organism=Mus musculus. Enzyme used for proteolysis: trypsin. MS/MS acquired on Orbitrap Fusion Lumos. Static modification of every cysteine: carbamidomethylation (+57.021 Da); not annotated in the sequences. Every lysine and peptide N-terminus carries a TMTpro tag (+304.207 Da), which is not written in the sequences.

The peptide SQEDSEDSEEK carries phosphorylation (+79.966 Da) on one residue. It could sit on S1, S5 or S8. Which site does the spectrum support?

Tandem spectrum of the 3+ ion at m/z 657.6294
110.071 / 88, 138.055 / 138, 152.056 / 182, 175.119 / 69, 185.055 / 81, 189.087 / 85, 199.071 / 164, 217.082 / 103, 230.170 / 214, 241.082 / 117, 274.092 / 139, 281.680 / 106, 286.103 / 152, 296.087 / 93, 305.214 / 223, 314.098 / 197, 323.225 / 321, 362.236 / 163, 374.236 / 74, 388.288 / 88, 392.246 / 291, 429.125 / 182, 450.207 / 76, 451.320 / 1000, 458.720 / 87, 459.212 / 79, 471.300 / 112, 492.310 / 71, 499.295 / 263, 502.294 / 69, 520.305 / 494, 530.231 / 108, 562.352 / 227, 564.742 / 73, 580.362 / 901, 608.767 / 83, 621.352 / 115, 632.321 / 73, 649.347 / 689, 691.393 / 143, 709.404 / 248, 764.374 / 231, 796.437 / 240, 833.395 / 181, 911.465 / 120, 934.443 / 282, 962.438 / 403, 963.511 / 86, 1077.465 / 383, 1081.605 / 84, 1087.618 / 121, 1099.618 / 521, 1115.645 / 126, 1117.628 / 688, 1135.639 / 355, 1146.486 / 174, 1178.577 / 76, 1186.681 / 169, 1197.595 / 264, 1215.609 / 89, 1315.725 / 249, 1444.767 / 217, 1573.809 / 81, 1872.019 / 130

The site turns out to be S5: SQEDS(ph)EDSEEK. Putting the modification on S5 matches y4 at 796.437 and y5 at 911.465; putting it on S8 does not. On the basis of b1 at 392.246, b2 at 520.305 and b3 at 649.347, the site that fits is S5, not S1.

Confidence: firm, 99%
Peak annotations: 189.087 [int. SE-CO], 199.071 [int. SE-H2O], 217.082 [int. SE], 281.680 [y2-H2O++], 305.214 [whole tag], 392.246 [b1], 451.320 [y1], 492.310 [a2], 502.294 [b2-H2O], 520.305 [b2], 562.352 [y2-H2O], 580.362 [y2], 621.352 [a3], 632.321 [b3-NH3], 649.347 [b3], 691.393 [y3-H2O], 709.404 [y3], 764.374 [b4], 796.437 [y4], 833.395 [b5-H3PO4], 911.465 [y5], 962.438 [b6-H3PO4], 1077.465 [b7-H3PO4]